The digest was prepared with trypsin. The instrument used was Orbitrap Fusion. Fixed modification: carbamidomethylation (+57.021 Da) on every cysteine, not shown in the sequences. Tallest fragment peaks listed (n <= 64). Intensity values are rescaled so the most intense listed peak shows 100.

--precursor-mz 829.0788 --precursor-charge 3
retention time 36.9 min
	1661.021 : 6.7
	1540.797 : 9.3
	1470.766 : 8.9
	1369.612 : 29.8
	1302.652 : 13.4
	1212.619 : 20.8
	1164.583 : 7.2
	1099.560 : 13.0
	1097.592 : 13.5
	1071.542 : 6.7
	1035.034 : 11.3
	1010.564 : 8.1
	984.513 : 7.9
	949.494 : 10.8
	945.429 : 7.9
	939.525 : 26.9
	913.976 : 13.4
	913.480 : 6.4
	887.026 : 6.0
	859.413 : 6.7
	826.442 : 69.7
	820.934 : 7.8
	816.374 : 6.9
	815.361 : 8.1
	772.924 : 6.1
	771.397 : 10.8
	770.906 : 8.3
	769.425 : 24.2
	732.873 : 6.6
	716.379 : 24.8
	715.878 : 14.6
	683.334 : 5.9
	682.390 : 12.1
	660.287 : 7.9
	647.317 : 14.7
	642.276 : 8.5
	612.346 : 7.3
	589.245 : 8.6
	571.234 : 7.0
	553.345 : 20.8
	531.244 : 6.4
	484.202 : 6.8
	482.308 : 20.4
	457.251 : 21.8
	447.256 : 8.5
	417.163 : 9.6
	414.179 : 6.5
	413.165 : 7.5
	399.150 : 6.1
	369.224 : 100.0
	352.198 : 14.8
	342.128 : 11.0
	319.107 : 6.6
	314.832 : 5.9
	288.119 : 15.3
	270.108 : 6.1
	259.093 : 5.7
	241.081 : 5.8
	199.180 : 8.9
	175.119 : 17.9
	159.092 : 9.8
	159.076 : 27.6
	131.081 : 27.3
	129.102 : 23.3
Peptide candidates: {"SAEETAAWVAEKDSALGSEALPPR": "secure"}
Modifications: none
Calculated monoisotopic mass: 2484.2132 Da
Precursor error: +0.5 ppm
Cleavages seen: 18 of 23
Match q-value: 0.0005
Observed mass: 2484.215 Da
Residues the ladder does not order: S1-A2, W8-V9, A10-K12
Assignments: y(1) (175.119), y(3) (369.224), y(4) (482.308), y(5) (553.345), y(6) (682.390), y(7) (769.425), y(8) (826.442), y(9) (939.525), y(10) (1010.564), y(11) (1097.592), y(12) (1212.619), y(15) (1540.797), y(15) 2+ (770.906), y(17) 2+ (913.480), y(19) 2+ (984.513), y(20) 2+ (1035.034), y(21) 2+ (1099.560), b(2) (159.076), b(3) (288.119), b(4) (417.163), b(6) (589.245), b(7) (660.287), b(9) (945.429), y(3)-NH3 (352.198), b(3)-H2O (270.108), b(4)-H2O (399.150), b(6)-H2O (571.234), b(7)-H2O (642.276), a(2) (131.081), int EE-H2O (241.081), int EE (259.093), immonium W (159.092), y(17) 2+ 13C (913.976)